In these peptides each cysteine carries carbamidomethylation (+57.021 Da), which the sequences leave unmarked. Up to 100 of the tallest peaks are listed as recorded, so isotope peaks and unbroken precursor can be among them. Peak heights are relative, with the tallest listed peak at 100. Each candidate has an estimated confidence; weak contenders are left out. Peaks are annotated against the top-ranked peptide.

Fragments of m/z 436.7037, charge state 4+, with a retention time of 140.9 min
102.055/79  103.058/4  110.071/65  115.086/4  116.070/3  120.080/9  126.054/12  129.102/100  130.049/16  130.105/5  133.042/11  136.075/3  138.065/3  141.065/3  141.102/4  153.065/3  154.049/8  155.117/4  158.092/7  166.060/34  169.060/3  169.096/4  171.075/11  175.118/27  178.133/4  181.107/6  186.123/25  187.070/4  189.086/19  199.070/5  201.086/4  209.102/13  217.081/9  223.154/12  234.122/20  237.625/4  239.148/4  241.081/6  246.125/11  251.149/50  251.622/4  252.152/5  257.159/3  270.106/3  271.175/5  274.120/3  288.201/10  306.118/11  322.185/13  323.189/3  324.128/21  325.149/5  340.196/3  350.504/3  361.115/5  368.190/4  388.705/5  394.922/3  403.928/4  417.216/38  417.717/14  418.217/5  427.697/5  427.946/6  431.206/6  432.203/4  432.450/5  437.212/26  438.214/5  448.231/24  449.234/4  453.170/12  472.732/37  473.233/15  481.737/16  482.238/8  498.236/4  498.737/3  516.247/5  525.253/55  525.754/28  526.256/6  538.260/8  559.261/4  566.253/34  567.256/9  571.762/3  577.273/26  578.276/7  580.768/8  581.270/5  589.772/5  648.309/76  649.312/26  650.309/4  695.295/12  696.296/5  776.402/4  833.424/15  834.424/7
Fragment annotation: 102.055 is Imm-E; 648.309 is y5; 110.071 is Imm-H; 525.253 is y9^2; 251.149 is b2; 417.216 is y7^2; 472.732 is y8-H2O^2; 566.253 is b5; 525.754 is y9^2 13C; 175.118 is y1; 649.312 is y5 13C; 577.273 is y4; 186.123 is GK internal; 448.231 is y3; 324.128 is HAD internal; 189.086 is ES-CO internal; 481.737 is y8^2; 473.233 is y8-H2O^2 13C; 833.424 is y7; 417.717 is y7^2 13C; 322.185 is b3; 209.102 is HA internal; 453.170 is HADE internal; 695.295 is b6; 223.154 is a2; 133.042 is Imm-C(cam); 246.125 is CL-CO internal; 288.201 is y2; 567.256 is b5 13C; 217.081 is ES internal; 538.260 is a5; 482.238 is y8^2 13C; 580.768 is y10-H2O^2; 578.276 is y4 13C; 158.092 is y1-NH3; 834.424 is y7 13C; 181.107 is HA-CO internal; 431.206 is y3-NH3; 526.256 is y9^2 13C2; 361.115 is AEC internal; 388.705 is y6^2; 432.450 is parent-NH3^4; 696.296 is b6 13C; 252.152 is b2 13C; 199.070 is ES-H2O internal; 589.772 is y10^2; 418.217 is y7^2 13C2; 581.270 is y10-H2O^2 13C; 271.175 is y2-NH3; 516.247 is y9-H2O^2; 559.261 is y4-H2O; 449.234 is y3 13C; 650.309 is y5 13C2; 776.402 is y6; 187.070 is AD internal; 432.203 is parent-H2O^4; 201.086 is AE internal; 103.058 is Imm-E 13C; 350.504 is y9^3; 257.159 is GKA internal; 323.189 is b3 13C; 274.120 is CL internal
Top candidate: IHADEESEGKAECLR
Conf.: confident
Formula: C70H114N22O28S | Mass error: -2.1 ppm | Backbone bonds with an ion: 12 of 14 | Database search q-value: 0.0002 | Order not shown by the fragments: I1-H2, D4-E5

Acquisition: The material is from Brugia malayi. The sample: material: whole worms; time: adult male; treatment: PNGase F deglycosylation in 18O water; extract: total tryptic peptides (no enrichment). Digestion protease: trypsin. The instrument in this experiment was Q Exactive.